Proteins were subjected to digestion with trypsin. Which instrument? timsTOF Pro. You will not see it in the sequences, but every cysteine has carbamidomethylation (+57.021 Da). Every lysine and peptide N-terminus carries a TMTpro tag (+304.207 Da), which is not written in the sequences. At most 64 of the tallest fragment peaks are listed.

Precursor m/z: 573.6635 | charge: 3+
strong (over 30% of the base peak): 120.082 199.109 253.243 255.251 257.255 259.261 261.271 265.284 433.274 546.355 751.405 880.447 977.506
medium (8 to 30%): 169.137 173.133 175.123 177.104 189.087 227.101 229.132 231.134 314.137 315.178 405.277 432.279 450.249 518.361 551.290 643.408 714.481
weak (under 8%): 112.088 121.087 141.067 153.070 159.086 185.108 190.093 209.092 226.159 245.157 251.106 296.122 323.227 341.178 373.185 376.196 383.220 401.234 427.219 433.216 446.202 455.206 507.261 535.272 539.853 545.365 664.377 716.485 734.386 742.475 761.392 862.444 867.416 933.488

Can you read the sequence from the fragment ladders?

The uncharged mass of the precursor at m/z 573.6635 (3+) is 1717.969 Da.

y ladder, read from the C-terminal end, beginning with water plus a proton (19.018):
y 450.249: +431.231 = a gap of unknown composition
y 551.290: +101.041 = T
y 664.377: +113.087 = L/I
y 751.405: +87.028 = S
y 880.447: +129.042 = E
y 977.506: +97.059 = P
From the last y ion to the intact peptide (MH+): 741.47 = a gap of unknown composition

The b-ion series, read from the N-terminus, with a start of 1.007 (one proton):
b1 433.274: +432.267 = Q with the terminal +304.21
b2 546.355: +113.081 = L/I
b3 643.408: +97.053 = P
b4 742.475: +99.067 = V

Together the steps give QLPVPESLT[431.231], with each open stretch written as its mass. Any L could be I.

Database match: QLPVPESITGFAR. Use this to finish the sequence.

GFAR weighs 431.228, for the gap of 431.231.
Total: 1717.969 Da calculated, 1717.969 Da from the precursor.

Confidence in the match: 99%
Fragment assignments: immonium R-NH3 (112.088), immonium F (120.082), immonium F isotope (121.087), int(PE-CO) (199.109), int(PE-H2O) (209.092), int(PE) (227.101), y2-NH3 (229.132), y3-NH3 (376.196), a1 (405.277), int(PESI) (427.219), y4-NH3 (433.216), b1 (433.274), y4 (450.249), a2 (518.361), b2 (546.355), y5 (551.290), b3 (643.408), y6 (664.377), a4 (714.481), y7-NH3 (734.386), b4 (742.475), y7 (751.405), y8-H2O (862.444), y8 (880.447), y9 (977.506)